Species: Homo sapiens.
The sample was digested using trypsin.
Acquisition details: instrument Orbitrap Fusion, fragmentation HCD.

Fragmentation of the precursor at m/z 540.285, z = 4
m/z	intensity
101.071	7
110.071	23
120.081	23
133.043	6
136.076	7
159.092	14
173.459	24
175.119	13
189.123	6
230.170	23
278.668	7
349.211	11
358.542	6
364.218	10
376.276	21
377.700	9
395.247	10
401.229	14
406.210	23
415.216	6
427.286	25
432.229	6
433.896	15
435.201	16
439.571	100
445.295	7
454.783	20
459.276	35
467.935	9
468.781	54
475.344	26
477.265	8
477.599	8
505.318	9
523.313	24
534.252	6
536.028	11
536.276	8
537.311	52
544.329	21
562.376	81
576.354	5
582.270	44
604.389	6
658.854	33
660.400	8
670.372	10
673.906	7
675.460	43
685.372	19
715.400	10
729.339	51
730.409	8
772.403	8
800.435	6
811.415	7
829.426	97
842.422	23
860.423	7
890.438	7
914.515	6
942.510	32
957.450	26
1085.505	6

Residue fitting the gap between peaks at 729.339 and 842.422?
A difference of 113.083 is observed; it matches leucine or isoleucine (L/I), residue mass 113.084.

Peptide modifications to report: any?
Yes, list a TMT 6/10/11-plex tag on the N-terminus and a TMT 6/10/11-plex tag on K3.

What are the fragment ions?
- 439.571: b7+++
- 468.781: b4++
- 537.311: b5++
- 729.339: y5+
- 582.270: y4+
- 658.854: b7++
- 957.450: y7+
- 842.422: y6+
- 230.170: tag ion
- 120.081: immonium F
- 110.071: immonium H
- 435.201: y3+
- 401.229: b6+++
- 175.119: y1+
- 536.028: prec-NH3++++
- 395.247: b3++
- 715.400: b8++
- 477.599: b8+++ 13C
- 536.276: prec-NH3++++ 13C
- 477.265: b8+++
- 101.071: immonium Q
- 358.542: b5+++
- 534.252: y8-H2O++
- 1085.505: y8+
- 432.229: b2+

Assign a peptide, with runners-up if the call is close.
[TMT6plex]-SDK[TMT6plex]FHQDLFFMER
ID confidence: secure, 99%
Not ruled out: none
Likely co-fragmented peptide: [TMT6plex]-ASAPESGLLSK[TMT6plex]V, 3+, precursor 539.66. Ions: b3+ 459.276, y2+ 475.344, y3+ 562.376, y4+ 675.460, b5+ 685.372, b6+ 772.403, b7+ 829.426, b8+ 942.510